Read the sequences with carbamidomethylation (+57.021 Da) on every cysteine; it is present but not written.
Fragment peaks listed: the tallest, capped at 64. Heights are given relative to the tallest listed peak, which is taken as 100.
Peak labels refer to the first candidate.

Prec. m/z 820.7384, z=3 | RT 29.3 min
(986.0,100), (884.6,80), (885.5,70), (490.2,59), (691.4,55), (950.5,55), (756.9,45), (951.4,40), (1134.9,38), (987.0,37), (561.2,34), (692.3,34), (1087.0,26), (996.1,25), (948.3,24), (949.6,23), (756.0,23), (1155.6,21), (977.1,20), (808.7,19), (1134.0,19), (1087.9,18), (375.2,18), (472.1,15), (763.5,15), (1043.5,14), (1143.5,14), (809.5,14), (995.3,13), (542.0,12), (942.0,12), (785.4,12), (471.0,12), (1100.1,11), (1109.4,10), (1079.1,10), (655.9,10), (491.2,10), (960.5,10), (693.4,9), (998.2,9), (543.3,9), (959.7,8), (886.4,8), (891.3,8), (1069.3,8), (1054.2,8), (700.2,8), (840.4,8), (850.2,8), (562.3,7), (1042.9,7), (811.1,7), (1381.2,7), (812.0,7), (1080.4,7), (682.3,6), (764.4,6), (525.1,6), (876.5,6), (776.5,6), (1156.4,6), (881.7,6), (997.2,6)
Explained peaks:
375.2: y3+
490.2: y4+
491.2: y4+ 13C
525.1: b6-NH3+
542.0: b6+
543.3: y5-H2O+
561.2: y5+
562.3: y5+ 13C
655.9: b16++
691.4: b17++
700.2: b8+
756.9: b18++
763.5: y7+
764.4: y7+ 13C
776.5: b19-H2O++
785.4: b19++
840.4: b20-H2O++
884.6: b21++
891.3: y8+
948.3: y9+
950.5: b22++
977.1: b23-H2O++
986.0: b23++
995.3: y22++
1080.4: y24++
1087.0: b25++
1100.1: y25-H2O++
1109.4: y25++
1143.5: b26++
Top hit: NEGGIAGTGAGLAAGLAMGQAMADSLR [0.99]
PTMs: none
Monoisotopic mass: 2459.1897 Da
Mass error: +1.5 ppm
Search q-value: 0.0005
Measured neutral mass: 2459.193 Da
Residues the ladder does not order: N1-E2, G4-I5, G7-T8, G9-L16

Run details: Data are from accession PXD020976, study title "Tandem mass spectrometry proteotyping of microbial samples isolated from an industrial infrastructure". The proteins had been digested by trypsin. The spectra were recorded on LTQ Orbitrap. MS2 resolution: low (0.5 m/z tolerance).